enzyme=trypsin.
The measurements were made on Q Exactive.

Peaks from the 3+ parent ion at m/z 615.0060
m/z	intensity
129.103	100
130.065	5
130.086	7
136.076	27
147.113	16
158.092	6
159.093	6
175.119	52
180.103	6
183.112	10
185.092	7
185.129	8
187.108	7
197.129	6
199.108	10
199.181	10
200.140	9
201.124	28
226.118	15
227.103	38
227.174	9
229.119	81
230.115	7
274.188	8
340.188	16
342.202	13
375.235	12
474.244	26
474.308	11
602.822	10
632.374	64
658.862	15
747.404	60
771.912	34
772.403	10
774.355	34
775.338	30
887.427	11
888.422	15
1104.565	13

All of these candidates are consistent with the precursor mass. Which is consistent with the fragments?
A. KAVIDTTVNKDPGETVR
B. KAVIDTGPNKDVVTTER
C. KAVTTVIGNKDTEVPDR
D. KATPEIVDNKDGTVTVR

Answer: D
Matches (b and y ions) = 4 for A, 2 for B, 2 for C and 10 for D.

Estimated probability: 99%
Explained peaks:
- y1-NH3, 158.09
- y1, 175.12
- b2-NH3, 183.11
- b2, 200.14
- y2, 274.19
- PEI internal, 340.19
- EIV internal, 342.20
- y3, 375.24
- y4, 474.31
- y6, 632.37
- y12++, 658.86
- y7, 747.40
- y14++, 771.91
- y10, 1104.57